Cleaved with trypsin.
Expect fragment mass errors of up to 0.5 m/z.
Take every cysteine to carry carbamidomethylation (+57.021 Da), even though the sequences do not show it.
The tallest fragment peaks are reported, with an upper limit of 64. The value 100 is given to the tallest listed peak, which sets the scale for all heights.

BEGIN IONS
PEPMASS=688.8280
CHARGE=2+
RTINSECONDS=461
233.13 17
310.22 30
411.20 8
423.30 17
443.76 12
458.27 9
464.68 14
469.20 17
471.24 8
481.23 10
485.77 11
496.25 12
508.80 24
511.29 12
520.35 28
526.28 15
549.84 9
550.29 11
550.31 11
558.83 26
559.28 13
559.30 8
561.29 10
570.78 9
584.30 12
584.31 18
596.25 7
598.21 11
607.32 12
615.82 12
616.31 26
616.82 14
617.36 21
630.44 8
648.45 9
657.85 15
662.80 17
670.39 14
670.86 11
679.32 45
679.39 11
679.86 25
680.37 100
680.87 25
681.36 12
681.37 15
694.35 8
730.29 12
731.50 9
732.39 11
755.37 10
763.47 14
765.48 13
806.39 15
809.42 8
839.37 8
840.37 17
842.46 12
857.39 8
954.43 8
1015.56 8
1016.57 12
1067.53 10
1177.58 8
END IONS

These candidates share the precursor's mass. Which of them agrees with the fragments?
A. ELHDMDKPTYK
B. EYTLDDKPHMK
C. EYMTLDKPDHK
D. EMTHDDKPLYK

Answer: D
Per candidate, the matched b and y ions number 4 for A, 4 for B, 2 for C and 11 for D.

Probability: 99%
What each peak is: 233.13 [a2+], 310.22 [y2+], 423.30 [y3+], 471.24 [a4+], 481.23 [b4-H2O+], 520.35 [y4+], 558.83 [y9++], 596.25 [b5-H2O+], 648.45 [y5+], 679.32 [prec-H2O++], 763.47 [y6+], 839.37 [b7-H2O+], 840.37 [b7-NH3+], 857.39 [b7+], 954.43 [b8+], 1015.56 [y8+], 1067.53 [b9+]